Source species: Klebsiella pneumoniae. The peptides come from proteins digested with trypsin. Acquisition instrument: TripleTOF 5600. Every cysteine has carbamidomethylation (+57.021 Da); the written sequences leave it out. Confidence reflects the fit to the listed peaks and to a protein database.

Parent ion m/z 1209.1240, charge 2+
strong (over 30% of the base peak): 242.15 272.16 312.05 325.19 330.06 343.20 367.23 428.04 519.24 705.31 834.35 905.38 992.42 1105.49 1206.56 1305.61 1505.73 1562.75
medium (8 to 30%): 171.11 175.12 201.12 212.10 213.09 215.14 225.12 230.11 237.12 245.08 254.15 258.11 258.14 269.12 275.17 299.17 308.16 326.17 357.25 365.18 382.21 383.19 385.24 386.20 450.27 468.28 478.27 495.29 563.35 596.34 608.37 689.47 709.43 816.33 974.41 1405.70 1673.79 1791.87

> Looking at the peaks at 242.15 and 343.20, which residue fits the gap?
The gap equals 101.05 and corresponds to threonine (T), which has a residue mass of 101.05.

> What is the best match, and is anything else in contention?
LQTLGLTQGTVVTLSAEGEDEQK (0.99)

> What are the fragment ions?
internal-LG 171.11, internal-TV 201.12, internal-QT-H2O 212.10, internal-TL 215.14, b2-NH3 225.12, internal-QT 230.11, b2 242.15, internal-ED 245.08, internal-TLG-H2O 254.15, internal-EQ 258.11, y2-NH3 258.14, internal-TLG 272.16, y2 275.17, b3-H2O 325.19, b3-NH3 326.17, b3 343.20, internal-TLGL 385.24, y3-H2O 386.20, b5-H2O 495.29, y4 519.24, b6-H2O 608.37, y6 705.31, b7-H2O 709.43, y7-H2O 816.33, y7 834.35, y8 905.38, y9-H2O 974.41, y9 992.42, y10 1105.49, y11 1206.56, y12 1305.61, y14 1505.73, y15 1562.75, y16-NH3 1673.79, y17 1791.87